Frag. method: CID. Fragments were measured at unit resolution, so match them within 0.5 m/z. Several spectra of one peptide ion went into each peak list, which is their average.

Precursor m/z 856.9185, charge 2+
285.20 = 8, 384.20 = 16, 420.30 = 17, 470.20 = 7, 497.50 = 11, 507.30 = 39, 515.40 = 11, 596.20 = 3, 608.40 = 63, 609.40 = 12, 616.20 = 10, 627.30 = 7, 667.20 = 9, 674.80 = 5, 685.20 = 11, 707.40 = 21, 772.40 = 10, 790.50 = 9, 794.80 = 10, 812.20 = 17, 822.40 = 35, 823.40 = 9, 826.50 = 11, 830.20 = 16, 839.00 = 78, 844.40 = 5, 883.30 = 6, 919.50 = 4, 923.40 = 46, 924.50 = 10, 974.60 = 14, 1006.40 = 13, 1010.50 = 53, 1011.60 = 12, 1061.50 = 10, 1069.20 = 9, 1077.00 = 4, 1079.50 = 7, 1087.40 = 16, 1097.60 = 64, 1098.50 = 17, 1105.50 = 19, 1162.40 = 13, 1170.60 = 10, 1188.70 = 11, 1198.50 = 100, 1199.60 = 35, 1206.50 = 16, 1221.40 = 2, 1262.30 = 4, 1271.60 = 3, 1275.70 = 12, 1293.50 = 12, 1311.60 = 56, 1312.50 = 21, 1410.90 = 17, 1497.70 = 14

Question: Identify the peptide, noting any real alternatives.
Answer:
  SQSVITSSTDVTSSASR, near certain

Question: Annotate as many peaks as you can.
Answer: 285.20 b3-H2O, 384.20 b4-H2O, 420.30 y4, 507.30 y5, 515.40 b5, 608.40 y6, 609.40 y6 M+1, 616.20 b6, 707.40 y7, 772.40 b8-H2O, 790.50 b8, 822.40 y8, 823.40 y8 M+1, 923.40 y9, 924.50 y9 M+1, 1006.40 b10, 1010.50 y10, 1011.60 y10 M+1, 1079.50 y11-H2O, 1097.60 y11, 1098.50 y11 M+1, 1105.50 b11, 1198.50 y12, 1199.60 y12 M+1, 1206.50 b12, 1275.70 b13-H2O, 1311.60 y13, 1312.50 y13 M+1, 1497.70 y15